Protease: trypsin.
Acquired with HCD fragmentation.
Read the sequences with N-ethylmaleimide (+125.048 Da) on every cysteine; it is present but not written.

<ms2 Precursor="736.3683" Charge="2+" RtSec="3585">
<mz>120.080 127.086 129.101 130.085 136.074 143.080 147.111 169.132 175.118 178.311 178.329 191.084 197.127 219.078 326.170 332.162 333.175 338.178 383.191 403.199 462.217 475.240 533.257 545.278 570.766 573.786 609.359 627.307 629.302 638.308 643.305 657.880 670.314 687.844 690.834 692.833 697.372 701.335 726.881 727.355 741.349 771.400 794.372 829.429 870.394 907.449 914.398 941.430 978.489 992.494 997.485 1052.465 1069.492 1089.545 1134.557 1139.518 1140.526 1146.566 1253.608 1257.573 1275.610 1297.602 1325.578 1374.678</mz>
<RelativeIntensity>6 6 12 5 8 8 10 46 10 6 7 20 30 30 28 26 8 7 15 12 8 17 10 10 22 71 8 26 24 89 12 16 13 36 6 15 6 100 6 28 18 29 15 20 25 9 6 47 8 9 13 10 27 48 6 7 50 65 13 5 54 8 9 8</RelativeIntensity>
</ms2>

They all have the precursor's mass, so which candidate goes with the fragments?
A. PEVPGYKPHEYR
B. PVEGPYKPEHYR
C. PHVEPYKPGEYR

B
Count of matched b and y ions: 14 for A, 22 for B and 6 for C.

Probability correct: 99%
Fragment assignments: y1 at 175.118; y2 at 338.178; y3 at 475.240; y5 at 701.335; y6 at 829.429; y7 at 992.494; y8 at 1089.545; y8++ at 545.278; y9 at 1146.566; y9++ at 573.786; y10 at 1275.610; y10++ at 638.308; y11 at 1374.678; y11++ at 687.844; b2 at 197.127; b3 at 326.170; b4 at 383.191; b6 at 643.305; b7 at 771.400; b9 at 997.485; b10 at 1134.557; b11 at 1297.602; y10-H2O++ at 629.302; a2 at 169.132; precursor-H2O++ at 727.355; Imm-Y at 136.074